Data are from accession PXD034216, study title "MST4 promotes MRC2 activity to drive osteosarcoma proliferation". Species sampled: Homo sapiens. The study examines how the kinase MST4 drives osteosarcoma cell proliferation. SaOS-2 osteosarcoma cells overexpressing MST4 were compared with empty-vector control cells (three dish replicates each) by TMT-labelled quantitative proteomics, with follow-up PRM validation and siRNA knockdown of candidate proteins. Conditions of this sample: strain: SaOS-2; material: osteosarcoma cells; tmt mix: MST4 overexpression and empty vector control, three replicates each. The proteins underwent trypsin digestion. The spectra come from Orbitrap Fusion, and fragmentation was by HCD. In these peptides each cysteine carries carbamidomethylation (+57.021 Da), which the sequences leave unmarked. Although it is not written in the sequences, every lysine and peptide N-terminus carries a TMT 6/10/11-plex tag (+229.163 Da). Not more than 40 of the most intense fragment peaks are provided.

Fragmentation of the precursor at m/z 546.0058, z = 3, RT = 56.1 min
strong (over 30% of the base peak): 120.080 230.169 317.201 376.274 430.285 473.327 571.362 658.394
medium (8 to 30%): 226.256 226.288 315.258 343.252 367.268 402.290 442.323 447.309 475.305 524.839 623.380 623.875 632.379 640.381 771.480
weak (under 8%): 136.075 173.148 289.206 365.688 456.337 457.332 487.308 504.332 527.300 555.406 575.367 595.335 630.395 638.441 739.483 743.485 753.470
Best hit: LVLTTLDFQK - 95%
Monoisotopic mass: 1635.0013 Da | Precursor mass error: -3.5 ppm | Share of listed intensity explained: 41% | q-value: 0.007 | Protein match: Peroxisomal ATPase PEX1 (PEX1, O43933) | Position in protein: 807-816 | Measured neutral mass: 1634.996 Da | Residues whose order the peaks leave open: T4-F8
Peak labels: F immonium at 120.080, whole tag at 230.169, a1 at 315.258, b1 at 343.252, y1 at 376.274, b2 at 442.323, y2-NH3 at 487.308, y2 at 504.332, b3 at 555.406, b4-H2O at 638.441, b5-H2O at 739.483